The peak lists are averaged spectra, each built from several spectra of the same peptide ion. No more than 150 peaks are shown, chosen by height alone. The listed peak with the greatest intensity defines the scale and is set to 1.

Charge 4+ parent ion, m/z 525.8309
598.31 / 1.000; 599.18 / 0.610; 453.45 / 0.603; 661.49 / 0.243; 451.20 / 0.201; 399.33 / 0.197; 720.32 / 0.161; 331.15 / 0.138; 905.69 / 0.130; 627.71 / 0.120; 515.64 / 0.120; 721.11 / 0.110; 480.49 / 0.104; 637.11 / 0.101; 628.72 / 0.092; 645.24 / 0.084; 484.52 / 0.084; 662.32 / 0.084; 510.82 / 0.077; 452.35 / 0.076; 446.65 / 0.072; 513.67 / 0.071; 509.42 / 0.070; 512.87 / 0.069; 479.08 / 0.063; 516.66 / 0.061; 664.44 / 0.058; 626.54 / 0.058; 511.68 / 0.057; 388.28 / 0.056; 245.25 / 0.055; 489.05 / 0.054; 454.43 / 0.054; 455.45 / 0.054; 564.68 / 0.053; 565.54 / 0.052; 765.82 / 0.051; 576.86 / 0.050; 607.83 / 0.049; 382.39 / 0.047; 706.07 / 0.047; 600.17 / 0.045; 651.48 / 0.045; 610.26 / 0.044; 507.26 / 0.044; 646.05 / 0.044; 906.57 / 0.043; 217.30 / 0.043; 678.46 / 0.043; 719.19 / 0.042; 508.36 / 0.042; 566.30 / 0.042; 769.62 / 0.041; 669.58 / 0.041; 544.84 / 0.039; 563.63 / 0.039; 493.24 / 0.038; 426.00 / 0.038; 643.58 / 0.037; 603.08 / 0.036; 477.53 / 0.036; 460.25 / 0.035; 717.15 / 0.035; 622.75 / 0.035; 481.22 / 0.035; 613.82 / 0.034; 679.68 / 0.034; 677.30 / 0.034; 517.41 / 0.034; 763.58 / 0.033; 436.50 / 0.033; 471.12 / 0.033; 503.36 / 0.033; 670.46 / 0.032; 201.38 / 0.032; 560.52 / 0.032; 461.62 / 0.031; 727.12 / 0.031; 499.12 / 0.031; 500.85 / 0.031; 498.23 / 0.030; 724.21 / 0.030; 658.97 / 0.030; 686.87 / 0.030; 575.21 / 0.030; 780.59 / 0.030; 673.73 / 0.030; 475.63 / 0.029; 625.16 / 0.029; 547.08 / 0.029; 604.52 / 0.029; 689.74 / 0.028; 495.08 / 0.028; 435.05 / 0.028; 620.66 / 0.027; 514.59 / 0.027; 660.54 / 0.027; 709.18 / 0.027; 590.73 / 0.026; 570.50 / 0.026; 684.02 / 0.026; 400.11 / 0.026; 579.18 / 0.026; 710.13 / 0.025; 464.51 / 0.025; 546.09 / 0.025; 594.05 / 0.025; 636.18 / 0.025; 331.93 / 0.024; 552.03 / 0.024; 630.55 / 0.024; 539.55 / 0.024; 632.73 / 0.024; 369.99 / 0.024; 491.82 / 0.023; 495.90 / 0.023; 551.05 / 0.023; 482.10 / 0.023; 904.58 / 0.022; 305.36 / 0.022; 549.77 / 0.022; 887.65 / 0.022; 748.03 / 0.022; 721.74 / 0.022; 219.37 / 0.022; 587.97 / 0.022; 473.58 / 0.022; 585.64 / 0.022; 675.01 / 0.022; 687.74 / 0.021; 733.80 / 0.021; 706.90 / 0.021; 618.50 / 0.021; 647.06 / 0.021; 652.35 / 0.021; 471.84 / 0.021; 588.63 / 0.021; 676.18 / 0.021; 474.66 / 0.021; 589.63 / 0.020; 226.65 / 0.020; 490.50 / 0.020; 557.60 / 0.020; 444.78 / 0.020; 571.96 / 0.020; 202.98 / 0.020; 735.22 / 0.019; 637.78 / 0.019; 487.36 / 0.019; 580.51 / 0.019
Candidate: [iTRAQ8plex]-MEVVK[iTRAQ8plex]PFPLK[iTRAQ8plex]
Probability correct: 99%
Mods: an iTRAQ 8-plex tag on the N-terminus, an iTRAQ 8-plex tag on K5 and an iTRAQ 8-plex tag on K10 | Elemental formula: C78[13C]21H166N21[15N]3O22S | Theoretical neutral mass: 2099.2945 Da | Matched intensity: 32% | Source protein: Leucine--tRNA ligase, cytoplasmic (At1g09620, F4I116) | Location: 273-282
What each peak is: 451.20 = y1, 661.49 = y3, 331.15 = y3^2+, 905.69 = y5, 453.45 = y5^2+, 664.44 = b3, 598.31 = b5^2+, 720.32 = b7^2+, 452.35 = y1 isotope, 662.32 = y3 isotope, 906.57 = y5 isotope

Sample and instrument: Source species: Arabidopsis thaliana. Spectra were acquired by CID fragmentation. Fragment masses are of low resolution, good to about 0.5 m/z.